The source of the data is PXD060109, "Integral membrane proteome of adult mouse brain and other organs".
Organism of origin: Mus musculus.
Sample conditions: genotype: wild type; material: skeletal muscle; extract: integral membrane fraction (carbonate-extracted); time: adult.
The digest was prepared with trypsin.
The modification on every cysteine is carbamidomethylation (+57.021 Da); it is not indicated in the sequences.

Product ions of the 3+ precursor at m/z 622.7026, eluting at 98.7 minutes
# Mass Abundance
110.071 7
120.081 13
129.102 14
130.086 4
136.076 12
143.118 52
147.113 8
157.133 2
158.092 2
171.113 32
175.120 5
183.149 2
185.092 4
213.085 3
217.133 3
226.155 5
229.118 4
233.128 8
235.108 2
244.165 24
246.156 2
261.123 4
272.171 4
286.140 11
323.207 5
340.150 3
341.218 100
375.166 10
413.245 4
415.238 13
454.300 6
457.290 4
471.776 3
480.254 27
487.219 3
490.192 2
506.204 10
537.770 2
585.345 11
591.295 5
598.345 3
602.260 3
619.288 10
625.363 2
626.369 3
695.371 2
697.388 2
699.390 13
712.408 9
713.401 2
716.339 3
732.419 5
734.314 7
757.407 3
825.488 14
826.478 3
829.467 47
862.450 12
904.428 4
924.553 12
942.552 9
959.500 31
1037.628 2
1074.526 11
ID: KVGEALNLVIPFQGKPR [99%]
Backbone bonds with an ion: 10 of 16
Fragment ions:
imm(F): 120.081
y1-NH3+: 158.092
y1+: 175.120
y2+: 272.171
int. VGE: 286.140
int. LNL: 341.218
b8++: 413.245
y7++: 415.238
y4+: 457.290
y8++: 471.776
y5+: 585.345
b6+: 598.345
y11-NH3++: 626.369
b7-NH3+: 695.371
b7+: 712.408
y6+: 732.419
b8+: 825.488
y7+: 829.467
b9+: 924.553
y8+: 942.552
b10+: 1037.628